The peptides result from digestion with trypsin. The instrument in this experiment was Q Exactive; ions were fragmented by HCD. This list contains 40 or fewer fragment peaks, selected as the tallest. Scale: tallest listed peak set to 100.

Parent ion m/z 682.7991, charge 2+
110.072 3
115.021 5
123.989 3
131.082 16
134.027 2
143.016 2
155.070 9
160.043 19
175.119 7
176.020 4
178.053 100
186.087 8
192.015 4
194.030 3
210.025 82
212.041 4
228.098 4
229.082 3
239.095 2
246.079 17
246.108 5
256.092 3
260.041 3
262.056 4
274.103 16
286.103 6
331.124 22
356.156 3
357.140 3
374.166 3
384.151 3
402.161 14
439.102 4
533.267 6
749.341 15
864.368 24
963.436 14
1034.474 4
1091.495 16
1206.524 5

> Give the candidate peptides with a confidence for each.
(cam)-TDGAVDSETGAER [0.85]

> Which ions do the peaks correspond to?
175.12: y1 | 533.27: y5 | 749.34: y7 | 864.37: y8 | 963.44: y9 | 1034.47: y10 | 1091.50: y11 | 1206.52: y12 | 274.10: b2 | 331.12: b3 | 402.16: b4 | 256.09: b2-18 | 384.15: b4-18 | 131.08: a1 | 246.11: a2 | 374.17: a4

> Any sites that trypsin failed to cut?
No missed sites.

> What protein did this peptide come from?
VWFD domain-containing protein (A0A1I8H5S9), residues 442 to 454 (not unique: other genes encoding it, 3).

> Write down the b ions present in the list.
b2, b3 and b4.